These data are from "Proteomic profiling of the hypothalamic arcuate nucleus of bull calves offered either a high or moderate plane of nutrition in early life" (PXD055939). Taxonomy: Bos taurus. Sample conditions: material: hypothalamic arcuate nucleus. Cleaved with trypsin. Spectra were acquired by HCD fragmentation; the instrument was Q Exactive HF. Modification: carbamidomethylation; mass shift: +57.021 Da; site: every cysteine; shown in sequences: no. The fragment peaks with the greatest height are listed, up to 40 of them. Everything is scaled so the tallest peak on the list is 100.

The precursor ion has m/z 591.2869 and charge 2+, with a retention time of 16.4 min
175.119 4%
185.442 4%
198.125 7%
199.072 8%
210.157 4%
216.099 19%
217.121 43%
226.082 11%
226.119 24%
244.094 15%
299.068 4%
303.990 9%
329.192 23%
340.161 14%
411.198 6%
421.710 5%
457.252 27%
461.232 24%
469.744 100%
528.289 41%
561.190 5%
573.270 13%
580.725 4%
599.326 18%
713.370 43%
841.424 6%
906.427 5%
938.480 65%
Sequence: NEPQNAAGAPGR
Est. probability: 99%
Modifications: none
Molecular formula: C47H76N18O18
Calculated monoisotopic mass: 1180.5585 Da
Intensity explained: 81%
Bond coverage: 8 of 11
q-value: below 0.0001
Species: Bos taurus
Observed mass: 1180.559 Da
Stretches of unproven order: N1-E2, G8-A9, P10-G11
Marked peaks: 469.744 y10²⁺, 938.480 y10, 713.370 y8, 528.289 y6, 457.252 y5, 461.232 y10-NH3²⁺, 226.119 internal PQ, 329.192 y3, 216.099 a2, 599.326 y7, 244.094 b2, 340.161 internal PQN, 226.082 b2-H2O, 198.125 internal PQ-CO, 411.198 internal PQNA, 841.424 y9, 175.119 y1